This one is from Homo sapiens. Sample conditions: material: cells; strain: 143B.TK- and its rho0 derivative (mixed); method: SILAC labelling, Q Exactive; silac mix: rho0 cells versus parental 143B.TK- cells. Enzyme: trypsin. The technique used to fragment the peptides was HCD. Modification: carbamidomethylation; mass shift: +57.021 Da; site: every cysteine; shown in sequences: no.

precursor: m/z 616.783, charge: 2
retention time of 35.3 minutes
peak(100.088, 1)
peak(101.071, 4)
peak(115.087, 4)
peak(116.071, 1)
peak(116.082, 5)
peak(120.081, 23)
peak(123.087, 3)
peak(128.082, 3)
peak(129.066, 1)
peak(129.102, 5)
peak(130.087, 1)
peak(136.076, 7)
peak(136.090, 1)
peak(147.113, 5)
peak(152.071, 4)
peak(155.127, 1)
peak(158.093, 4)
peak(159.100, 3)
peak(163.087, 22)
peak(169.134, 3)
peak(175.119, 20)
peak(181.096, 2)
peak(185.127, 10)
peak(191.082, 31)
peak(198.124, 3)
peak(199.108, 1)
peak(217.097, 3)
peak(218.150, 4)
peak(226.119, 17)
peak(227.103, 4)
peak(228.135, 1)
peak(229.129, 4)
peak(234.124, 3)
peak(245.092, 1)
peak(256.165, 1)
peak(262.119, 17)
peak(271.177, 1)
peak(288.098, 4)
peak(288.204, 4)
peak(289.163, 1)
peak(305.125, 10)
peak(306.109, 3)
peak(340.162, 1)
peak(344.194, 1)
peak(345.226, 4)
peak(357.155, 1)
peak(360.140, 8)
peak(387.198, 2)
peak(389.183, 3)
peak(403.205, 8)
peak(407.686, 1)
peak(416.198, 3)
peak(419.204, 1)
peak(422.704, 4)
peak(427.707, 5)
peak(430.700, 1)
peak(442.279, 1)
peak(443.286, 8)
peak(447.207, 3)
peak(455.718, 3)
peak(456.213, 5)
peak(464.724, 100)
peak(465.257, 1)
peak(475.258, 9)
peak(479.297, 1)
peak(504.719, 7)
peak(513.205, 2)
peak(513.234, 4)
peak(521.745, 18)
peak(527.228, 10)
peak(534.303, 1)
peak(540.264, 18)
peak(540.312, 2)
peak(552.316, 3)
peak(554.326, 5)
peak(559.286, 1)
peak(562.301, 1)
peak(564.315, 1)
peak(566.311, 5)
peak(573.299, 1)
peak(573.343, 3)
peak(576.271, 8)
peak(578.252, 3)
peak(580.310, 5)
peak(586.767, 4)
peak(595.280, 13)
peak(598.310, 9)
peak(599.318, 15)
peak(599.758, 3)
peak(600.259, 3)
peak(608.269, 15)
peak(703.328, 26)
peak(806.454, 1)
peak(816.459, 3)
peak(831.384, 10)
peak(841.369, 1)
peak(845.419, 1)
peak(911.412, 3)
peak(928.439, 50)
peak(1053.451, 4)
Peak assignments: 175.119 [y1] | 289.163 [y2] | 403.205 [y3] | 540.264 [y4] | 703.328 [y5] | 831.384 [y6] | 416.198 [y6^2] | 928.439 [y7] | 464.724 [y7^2] | 521.745 [y8^2] | 191.082 [b1] | 305.125 [b2] | 158.093 [y1-NH3] | 407.686 [y6-NH3^2] | 911.412 [y7-NH3] | 456.213 [y7-NH3^2] | 513.234 [y8-NH3^2] | 288.098 [b2-NH3] | 513.205 [b4-NH3] | 163.087 [a1] | 608.269 [precursor-NH3^2] | 198.124 [internal PQ-CO] | 226.119 [internal PQ] | 340.162 [internal NPQ] | 389.183 [internal PQY] | 101.071 [imm. Q] | 120.081 [imm. F] | 136.076 [imm. Y]
Suggested sequence: [Carbamyl]-FNPQYHNNR
Confidence: 0.99
Modified residues: carbamylation on the N-terminus; Chemical formula: C53H73N19O16; Matched intensity: 60%; Bonds covered: 8 of 8; Source protein: SPATS2-like protein (SPATS2L, Q9NUQ6); Position in protein: 437-445; Organism: Homo sapiens; Precursor neutral mass: 1231.551 Da